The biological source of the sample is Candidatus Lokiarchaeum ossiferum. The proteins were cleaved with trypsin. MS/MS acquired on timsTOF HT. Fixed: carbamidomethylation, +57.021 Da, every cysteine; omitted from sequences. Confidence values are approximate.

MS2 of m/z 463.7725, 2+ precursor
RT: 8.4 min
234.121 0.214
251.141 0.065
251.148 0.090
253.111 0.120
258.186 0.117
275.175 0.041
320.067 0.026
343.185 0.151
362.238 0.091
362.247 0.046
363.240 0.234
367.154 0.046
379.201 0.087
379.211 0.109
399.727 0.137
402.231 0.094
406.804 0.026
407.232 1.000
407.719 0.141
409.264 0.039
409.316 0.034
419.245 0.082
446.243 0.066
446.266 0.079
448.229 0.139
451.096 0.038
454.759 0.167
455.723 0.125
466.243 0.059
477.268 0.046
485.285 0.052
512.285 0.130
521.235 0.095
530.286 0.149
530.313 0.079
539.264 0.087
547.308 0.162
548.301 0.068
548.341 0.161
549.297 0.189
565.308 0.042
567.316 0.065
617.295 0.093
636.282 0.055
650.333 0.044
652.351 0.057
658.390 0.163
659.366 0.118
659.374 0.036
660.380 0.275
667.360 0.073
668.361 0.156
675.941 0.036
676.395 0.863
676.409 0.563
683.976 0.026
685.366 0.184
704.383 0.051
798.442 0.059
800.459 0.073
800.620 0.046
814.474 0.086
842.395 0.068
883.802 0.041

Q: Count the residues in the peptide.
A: Peptide length = 8 residues.

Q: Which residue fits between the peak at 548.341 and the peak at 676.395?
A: For a gap of 128.054, the match is glutamine (Q), with residue mass 128.059.

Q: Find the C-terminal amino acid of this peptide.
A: K (lysine).

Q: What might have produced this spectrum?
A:
1. IHQSVSKK	99%

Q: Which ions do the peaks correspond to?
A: 407.23 [y(7)++] | 676.40 [y(6)] | 658.39 [y(6)-H2O] | 547.31 [b(5)-H2O] | 548.34 [y(5)] | 448.23 [b(4)-H2O] | 379.21 [b(3)] | 362.24 [y(3)] | 251.15 [b(2)] | 466.24 [b(4)] | 652.35 [b(6)] | 565.31 [b(5)] | 659.37 [y(6)-NH3]

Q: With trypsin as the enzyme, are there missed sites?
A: 1; cleavage was missed after K7.

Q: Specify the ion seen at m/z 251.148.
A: m/z 251.148 is due to b(2), that is, the first 2 residues (IH), charge 1+.

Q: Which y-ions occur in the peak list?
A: y3, y5, y6 and y7.

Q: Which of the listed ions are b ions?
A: b2, b3, b4, b5 and b6.